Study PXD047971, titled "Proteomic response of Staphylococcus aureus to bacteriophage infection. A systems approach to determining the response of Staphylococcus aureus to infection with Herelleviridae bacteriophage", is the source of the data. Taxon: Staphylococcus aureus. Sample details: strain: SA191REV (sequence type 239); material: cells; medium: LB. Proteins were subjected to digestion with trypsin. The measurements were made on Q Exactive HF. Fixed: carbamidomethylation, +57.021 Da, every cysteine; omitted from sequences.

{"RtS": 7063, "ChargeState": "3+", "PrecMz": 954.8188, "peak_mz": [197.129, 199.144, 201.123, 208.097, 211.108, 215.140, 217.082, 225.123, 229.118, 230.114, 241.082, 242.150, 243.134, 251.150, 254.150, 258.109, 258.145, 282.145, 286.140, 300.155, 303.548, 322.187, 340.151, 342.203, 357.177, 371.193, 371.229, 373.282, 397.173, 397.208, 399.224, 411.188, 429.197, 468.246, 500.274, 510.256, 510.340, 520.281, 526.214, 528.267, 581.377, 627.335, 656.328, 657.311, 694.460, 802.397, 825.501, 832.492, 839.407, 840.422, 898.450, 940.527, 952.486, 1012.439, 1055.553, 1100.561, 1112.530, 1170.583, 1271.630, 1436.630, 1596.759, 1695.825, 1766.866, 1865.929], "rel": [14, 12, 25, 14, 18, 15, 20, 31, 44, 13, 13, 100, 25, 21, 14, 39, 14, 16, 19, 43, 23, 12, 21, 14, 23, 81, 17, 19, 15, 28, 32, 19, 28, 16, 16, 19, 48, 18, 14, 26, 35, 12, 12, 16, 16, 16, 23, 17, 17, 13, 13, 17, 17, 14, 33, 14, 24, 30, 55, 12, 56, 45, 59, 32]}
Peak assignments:
373.282	y3
510.340	y4
581.377	y5
694.460	y6
825.501	y7
940.527	y8
1055.553	y9
1170.583	y10
1271.630	y11
1596.759	y14
1695.825	y15
1766.866	y16
1865.929	y17
242.150	b2
371.193	b3
656.328	b6
898.450	b8
839.407	y15-H2O 2+
225.123	b2-NH3
197.129	LT-H2O internal
199.144	VV internal
201.123	EV-CO internal
211.108	EV-H2O internal
215.140	LT internal
217.082	TD internal
229.118	EV internal
230.114	QE-CO internal
243.134	LE internal
251.150	HL internal
258.109	QE internal
282.145	EGL-H2O internal
286.140	VEG internal
300.155	EGL internal
322.187	LAH internal
342.203	LEV internal
357.177	QEV internal
399.224	VEGL internal
429.197	EGLE internal
Best hit: IQEVEGLEVVAVN(-nh3)DLTDDDMLAHLLK
P(correct): 70%
Observed mass: 2861.435 Da